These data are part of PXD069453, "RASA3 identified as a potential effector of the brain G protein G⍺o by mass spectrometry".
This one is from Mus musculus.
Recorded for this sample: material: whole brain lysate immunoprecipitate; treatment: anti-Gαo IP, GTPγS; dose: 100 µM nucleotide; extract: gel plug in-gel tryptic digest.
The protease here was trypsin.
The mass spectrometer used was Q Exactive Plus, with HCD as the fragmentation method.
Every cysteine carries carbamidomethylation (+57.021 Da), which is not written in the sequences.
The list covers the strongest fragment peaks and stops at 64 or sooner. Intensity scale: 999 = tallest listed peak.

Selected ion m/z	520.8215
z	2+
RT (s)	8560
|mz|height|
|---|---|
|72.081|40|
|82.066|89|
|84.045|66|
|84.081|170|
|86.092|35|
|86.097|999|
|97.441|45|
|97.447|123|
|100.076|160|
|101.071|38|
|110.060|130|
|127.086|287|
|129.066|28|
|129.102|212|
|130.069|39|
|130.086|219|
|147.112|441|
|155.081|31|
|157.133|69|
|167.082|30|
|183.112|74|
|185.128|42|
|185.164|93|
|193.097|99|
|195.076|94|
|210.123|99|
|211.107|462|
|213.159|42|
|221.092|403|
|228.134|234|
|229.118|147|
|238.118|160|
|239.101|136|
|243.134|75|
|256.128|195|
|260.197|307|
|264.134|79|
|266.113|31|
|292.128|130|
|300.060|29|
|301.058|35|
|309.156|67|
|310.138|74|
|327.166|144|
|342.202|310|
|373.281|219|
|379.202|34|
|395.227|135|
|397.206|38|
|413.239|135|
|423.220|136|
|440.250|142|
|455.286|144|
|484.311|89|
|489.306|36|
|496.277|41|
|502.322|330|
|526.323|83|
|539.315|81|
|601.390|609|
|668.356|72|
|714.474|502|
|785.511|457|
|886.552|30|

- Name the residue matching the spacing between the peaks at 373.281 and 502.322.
  Observed 129.041, residue mass 129.043, matched to glutamate (E).

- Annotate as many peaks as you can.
  y_1 = 147.112, y_2 = 260.197, y_3 = 373.281, y_4 = 502.322, y_5 = 601.390, y_6 = 714.474, y_7 = 785.511, y_8 = 886.552, b_1 = 155.081, b_2 = 256.128, b_3 = 327.166, b_4 = 440.250, b_5 = 539.315, b_6 = 668.356, y_1-H2O = 129.102, y_1-NH3 = 130.086, y_4-H2O = 484.311, b_2-H2O = 238.118, b_2-NH3 = 239.101, b_3-H2O = 309.156, b_3-NH3 = 310.138, b_4-NH3 = 423.220, a_1 = 127.086, a_2 = 228.134, int(AL-CO) = 157.133, int(AL) = 185.128, int(LV-CO) = 185.164, int(VE-H2O) = 211.107, int(LV) = 213.159, int(VE) = 229.118, int(EL) = 243.134, int(LVE) = 342.202, int(ALVE) = 413.239, int(LVEL) = 455.286, immonium V = 72.081, immonium E-H2O = 84.045, immonium K-NH3 = 84.081, immonium L/I = 86.097, immonium Q = 101.071

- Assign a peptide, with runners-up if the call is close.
  (+26.02)-QTALVELLK (prob. 0.90)

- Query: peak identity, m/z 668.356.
  At m/z 668.356 the ion is b_6, which denotes the first 6 residues (QTALVE), charge 1+.

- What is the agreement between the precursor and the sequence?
  The calculated m/z is 520.8211, so the error is +0.7 ppm.

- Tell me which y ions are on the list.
  y1, y2, y3, y4, y5, y6, y7 and y8.

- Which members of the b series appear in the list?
  b1, b2, b3, b4, b5 and b6.